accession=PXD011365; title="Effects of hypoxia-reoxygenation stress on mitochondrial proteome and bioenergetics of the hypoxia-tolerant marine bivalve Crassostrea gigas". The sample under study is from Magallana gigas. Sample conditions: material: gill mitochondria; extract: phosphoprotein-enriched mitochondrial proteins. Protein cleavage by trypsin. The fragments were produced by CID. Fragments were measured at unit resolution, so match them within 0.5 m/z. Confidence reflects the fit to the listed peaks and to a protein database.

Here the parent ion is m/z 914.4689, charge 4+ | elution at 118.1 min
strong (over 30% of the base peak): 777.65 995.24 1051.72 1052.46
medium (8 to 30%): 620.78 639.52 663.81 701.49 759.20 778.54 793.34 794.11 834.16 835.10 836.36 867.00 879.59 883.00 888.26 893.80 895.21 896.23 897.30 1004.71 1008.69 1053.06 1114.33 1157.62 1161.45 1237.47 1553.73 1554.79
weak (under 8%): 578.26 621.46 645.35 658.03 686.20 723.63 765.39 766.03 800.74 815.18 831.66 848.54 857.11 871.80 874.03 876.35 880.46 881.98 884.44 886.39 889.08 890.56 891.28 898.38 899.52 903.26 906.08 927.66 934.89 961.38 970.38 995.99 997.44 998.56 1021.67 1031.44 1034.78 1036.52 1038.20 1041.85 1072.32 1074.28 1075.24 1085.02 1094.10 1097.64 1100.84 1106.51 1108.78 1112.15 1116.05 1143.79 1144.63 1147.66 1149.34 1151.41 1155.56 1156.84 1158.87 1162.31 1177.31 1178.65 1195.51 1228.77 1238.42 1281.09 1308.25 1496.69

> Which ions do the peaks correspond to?
620.78 b21+++, 639.52 b13++, 645.35 y5, 663.81 b22+++, 701.49 b23+++, 759.20 b16++, 777.65 y14++, 834.16 y15++ or b27+++, 848.54 b8, 895.21 b20++, 995.24 b22++, 1051.72 b23++, 1155.56 y10, 1553.73 y14, 1554.79 y14 iso1

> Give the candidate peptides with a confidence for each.
TAHSVVRPASEAAPAASGAGAELPPGFDPQGILEDIR
Assignment confidence: 0.99
Could also be: none in contention